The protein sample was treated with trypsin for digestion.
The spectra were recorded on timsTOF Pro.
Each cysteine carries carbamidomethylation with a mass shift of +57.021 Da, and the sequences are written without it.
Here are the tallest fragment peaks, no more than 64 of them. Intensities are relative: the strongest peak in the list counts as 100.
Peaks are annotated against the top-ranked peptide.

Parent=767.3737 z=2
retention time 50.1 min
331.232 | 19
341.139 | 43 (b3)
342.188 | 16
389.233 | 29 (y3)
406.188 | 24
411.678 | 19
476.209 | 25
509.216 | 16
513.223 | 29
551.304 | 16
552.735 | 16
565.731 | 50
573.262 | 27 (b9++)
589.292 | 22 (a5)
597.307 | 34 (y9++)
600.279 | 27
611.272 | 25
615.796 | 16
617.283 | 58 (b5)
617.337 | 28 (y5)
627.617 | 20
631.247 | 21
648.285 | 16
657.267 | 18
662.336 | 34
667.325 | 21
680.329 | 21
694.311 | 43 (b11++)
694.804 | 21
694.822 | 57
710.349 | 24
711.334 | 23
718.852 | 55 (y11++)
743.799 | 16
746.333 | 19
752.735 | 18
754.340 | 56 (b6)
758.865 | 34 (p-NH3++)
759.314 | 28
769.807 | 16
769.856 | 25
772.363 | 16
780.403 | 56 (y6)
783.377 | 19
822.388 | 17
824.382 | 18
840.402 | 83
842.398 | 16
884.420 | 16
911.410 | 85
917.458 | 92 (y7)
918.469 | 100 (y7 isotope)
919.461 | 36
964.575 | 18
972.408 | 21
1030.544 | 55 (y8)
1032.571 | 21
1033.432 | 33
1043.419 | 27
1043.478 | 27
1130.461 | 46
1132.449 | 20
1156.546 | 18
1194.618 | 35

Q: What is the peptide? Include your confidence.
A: PNEYIHYDLLEK
How sure: 0.99